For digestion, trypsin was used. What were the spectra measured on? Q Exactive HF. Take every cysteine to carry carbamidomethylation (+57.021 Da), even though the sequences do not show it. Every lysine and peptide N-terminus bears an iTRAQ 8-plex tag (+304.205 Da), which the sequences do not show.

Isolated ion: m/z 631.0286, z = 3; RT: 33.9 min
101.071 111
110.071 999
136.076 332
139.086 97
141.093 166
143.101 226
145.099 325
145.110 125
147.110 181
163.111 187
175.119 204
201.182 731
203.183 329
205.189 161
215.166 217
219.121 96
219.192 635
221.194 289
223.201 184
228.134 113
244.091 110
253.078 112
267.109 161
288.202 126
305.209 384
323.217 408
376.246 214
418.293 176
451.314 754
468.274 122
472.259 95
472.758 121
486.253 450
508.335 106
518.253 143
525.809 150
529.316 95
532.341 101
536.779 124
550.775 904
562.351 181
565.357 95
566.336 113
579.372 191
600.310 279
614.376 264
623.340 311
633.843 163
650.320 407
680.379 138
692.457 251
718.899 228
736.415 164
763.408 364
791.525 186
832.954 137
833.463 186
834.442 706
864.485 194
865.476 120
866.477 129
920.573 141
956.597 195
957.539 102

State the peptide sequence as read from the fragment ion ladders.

The precursor at m/z 631.0286 with charge 3+ has a neutral mass of 1890.064 Da.

y-ion series, C-terminus onward, starting at 19.018 (water plus a proton):
y1 451.314: +432.296 = K(+304.21)
y2 579.372: +128.058 = Q
y3 692.457: +113.085 = L/I
y4 791.525: +99.068 = V
y5 920.573: +129.048 = E
From the final y ion to the full peptide (MH+): 970.50 = a stretch of undetermined residues

From the N-terminus, the b series, with one proton (1.007) as its origin:
b1 376.246: +375.239 = A with the terminal +304.21
b3 650.320: +274.074 = possibly C(+57.02) + N
b4 763.408: +113.088 = L/I
b5 834.442: +71.034 = A

Across the two ladders, b 834.442 to the complement of y 920.573: 137.06 = H

What the steps support is A[gap 274.074]LAHEVLQK; they leave the rest open. L is written for L/I.

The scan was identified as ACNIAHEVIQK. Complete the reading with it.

274.074 = C(cam)N (calculated 274.074)
The peptide's calculated mass is 1890.061 Da.

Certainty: near certain, 99%
Labelled peaks: 101.071 [Q immonium], 110.071 [H immonium], 305.209 [whole tag], 376.246 [b1], 451.314 [y1], 486.253 [b6^2], 529.316 [y6^2], 550.775 [b7^2], 562.351 [y2-17], 579.372 [y2], 600.310 [b8^2], 650.320 [b3], 692.457 [y3], 763.408 [b4], 791.525 [y4], 834.442 [b5], 920.573 [y5]